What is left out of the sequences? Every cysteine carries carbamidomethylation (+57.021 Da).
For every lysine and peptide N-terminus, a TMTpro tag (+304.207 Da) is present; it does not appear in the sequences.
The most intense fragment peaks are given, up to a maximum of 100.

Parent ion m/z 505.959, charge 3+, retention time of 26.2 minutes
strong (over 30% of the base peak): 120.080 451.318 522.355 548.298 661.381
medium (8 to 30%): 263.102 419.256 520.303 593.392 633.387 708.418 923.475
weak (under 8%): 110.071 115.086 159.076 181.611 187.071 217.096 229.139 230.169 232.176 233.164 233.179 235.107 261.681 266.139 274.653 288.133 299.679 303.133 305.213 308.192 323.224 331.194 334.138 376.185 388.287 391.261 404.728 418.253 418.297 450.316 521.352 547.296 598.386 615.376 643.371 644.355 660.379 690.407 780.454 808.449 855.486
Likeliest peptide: NELFDAAK (prob. 0.99)
Elemental formula: C56[13C]14H112N12[15N]4O20; Intensity explained: 88%; Organism: Homo sapiens; Precursor neutral mass: 1514.855 Da
Ions assigned: y1 (451.318), y2 (522.355), y2^2 (261.681), y3 (593.392), y4 (708.418), y5 (855.486), b1 (419.256), b2 (548.298), b3 (661.381), b4 (808.449), b5 (923.475), y4-H2O (690.407), b3-H2O (643.371), b3-NH3 (644.355), a1 (391.261), a2 (520.303), a3 (633.387), a4 (780.454), int DA-CO (159.076), int DA (187.071), int FD-CO (235.107), int FD (263.102), int FDA (334.138), int LFD (376.185), F immonium (120.080), tag ion (305.213)

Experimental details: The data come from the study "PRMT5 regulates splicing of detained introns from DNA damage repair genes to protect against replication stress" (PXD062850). Species sampled: Homo sapiens. Recorded for this sample: material: Merkel cell carcinoma cells. Protease used: trypsin. Fragmentation was carried out by HCD, with Orbitrap Eclipse as the instrument.